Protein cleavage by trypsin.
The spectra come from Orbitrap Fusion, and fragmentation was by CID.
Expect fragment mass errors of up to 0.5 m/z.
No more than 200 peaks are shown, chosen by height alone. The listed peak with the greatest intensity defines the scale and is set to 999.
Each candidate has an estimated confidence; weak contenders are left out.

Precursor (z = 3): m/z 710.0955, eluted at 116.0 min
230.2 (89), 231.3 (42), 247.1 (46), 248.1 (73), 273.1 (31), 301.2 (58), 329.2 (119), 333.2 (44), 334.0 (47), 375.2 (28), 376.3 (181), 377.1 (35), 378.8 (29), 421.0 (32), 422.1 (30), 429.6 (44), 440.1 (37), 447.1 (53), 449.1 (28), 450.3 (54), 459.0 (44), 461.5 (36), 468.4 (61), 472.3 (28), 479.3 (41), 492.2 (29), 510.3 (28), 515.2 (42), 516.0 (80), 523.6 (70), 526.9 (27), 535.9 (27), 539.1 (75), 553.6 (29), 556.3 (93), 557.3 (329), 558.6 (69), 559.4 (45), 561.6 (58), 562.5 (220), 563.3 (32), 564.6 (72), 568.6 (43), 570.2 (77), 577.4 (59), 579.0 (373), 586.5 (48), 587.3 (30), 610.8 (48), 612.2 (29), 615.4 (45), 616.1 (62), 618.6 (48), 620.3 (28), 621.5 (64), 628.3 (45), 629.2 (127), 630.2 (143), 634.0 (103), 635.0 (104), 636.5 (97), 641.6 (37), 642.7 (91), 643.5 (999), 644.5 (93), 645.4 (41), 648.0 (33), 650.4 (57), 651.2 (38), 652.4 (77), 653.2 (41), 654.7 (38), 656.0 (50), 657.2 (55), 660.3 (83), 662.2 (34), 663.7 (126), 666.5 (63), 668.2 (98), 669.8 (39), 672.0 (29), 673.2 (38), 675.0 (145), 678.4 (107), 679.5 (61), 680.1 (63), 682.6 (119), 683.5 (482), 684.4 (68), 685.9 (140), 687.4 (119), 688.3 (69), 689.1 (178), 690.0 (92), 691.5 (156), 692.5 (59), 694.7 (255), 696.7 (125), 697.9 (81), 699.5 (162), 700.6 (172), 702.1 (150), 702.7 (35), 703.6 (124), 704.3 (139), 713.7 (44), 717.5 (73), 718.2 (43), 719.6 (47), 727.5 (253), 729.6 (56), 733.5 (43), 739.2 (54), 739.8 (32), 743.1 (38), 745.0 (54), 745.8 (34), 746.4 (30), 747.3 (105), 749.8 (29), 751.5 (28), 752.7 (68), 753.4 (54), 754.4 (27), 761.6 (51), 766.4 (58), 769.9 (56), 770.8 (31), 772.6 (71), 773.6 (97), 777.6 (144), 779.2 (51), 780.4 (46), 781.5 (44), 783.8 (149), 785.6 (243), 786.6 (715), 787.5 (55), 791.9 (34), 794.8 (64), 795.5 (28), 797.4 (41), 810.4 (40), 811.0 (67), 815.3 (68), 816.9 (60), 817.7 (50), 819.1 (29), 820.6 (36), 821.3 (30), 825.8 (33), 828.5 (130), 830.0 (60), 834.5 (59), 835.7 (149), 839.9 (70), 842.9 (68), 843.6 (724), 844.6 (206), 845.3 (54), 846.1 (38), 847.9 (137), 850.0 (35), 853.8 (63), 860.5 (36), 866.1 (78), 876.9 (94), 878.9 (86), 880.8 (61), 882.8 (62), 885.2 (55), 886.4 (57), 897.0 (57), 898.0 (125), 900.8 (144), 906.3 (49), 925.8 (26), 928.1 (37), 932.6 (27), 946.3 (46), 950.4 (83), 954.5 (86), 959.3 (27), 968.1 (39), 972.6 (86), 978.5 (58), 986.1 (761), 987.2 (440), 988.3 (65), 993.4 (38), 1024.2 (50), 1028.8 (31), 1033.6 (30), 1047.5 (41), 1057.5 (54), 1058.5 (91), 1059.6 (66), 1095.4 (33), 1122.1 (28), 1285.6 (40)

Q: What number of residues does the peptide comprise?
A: Peptide length = 12 residues.

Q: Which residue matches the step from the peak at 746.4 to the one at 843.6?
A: Gap 97.2: proline (P), residue mass 97.1.

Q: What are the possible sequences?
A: (+229.16)-VLDK(+229.16)NQEPALWK(+229.16) - 0.99

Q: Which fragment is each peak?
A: b1 329.2, y1 376.3, y1 13C 377.1, b3 557.3, y2 562.5, y2 13C 563.3, b6^2+ 579.0, b7^2+ 643.5, precursor-H2O^3+ 704.3, b9^2+ 727.5, y4 746.4, y9^2+ 786.6, y5 843.6, y5 13C 844.6, b11^2+ 876.9, y11^2+ 900.8, y6 972.6

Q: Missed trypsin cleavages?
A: 1, namely after K4.

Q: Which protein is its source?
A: Transcription termination factor 2 (TTF2, Q9UNY4), residues 128 to 139.

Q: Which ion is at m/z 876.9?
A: m/z 876.9, ion b11^2+, the first 11 residues (VLDKNQEPALW), charge 2+.

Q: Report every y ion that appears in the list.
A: y1, y2, y4, y5, y6, y9 and y11.